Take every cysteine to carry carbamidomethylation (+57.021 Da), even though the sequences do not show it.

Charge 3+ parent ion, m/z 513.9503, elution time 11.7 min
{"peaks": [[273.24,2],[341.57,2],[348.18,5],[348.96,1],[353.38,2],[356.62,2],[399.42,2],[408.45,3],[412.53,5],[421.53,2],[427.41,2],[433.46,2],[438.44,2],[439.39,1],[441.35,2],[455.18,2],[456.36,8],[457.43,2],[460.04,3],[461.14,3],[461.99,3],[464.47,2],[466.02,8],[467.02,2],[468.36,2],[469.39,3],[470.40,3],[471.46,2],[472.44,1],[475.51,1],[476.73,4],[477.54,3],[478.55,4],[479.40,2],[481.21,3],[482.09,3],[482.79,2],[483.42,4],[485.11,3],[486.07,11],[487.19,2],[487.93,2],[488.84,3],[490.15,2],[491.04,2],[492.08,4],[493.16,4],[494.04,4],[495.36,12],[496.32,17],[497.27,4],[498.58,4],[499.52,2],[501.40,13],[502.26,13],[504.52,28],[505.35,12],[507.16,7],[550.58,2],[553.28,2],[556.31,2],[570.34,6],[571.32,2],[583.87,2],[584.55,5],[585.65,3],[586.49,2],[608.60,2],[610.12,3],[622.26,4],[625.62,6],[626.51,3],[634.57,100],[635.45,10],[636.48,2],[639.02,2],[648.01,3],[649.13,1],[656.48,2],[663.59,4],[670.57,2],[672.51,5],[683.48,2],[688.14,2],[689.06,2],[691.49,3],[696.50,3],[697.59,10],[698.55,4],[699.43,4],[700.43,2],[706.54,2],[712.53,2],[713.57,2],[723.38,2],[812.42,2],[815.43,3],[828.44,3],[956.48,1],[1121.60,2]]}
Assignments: 456.36 is y(4) | 584.55 is y(5) | 712.53 is y(6) | 486.07 is y(8)^2+ | 634.57 is y(11)^2+ | 466.02 is y(12)^3+ | 570.34 is b(6) | 828.44 is b(8) | 648.01 is b(12)^2+ | 697.59 is b(13)^2+ | 457.43 is y(4) isotope | 571.32 is b(6) isotope | 585.65 is y(5) isotope
Possible identities:
  SGKPAEEEQKPLVK, very strong, 99%
Monoisotopic mass: 1538.8304 Da | Share of listed intensity explained: 34% | Backbone bonds with an ion: 8 of 13 | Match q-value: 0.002 | Measured neutral mass: 1538.829 Da | Cleavage: one end was not made by the enzyme

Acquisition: Sampled organism(s): Magallana gigas. Proteins were subjected to digestion with trypsin. Ion dissociation was performed by CID. Expect fragment mass errors of up to 0.5 m/z.